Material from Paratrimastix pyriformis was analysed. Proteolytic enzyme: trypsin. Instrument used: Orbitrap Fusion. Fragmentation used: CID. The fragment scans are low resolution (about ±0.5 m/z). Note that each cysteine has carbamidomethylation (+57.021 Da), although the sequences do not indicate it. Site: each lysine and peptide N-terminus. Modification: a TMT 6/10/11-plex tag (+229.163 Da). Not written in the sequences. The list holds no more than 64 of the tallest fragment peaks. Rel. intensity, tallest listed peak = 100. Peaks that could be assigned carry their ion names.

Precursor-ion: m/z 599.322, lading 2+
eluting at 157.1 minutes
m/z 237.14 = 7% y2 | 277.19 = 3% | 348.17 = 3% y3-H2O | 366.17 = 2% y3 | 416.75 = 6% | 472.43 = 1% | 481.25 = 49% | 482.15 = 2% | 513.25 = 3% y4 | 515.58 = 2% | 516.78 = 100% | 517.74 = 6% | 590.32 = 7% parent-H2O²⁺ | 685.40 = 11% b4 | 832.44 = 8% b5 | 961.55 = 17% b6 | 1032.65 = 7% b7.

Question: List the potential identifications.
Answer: VNEIFEAF
Confidence in the match: confident, 99%
Competing matches: -

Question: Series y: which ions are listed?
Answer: y2, y3 and y4.

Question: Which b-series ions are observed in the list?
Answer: b4, b5, b6 and b7.

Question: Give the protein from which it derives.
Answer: Acetyl-CoA synthetase (PAPYR_1269, A0ABQ8UX06), residues 409 to 416.

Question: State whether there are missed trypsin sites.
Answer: Missed sites: 0.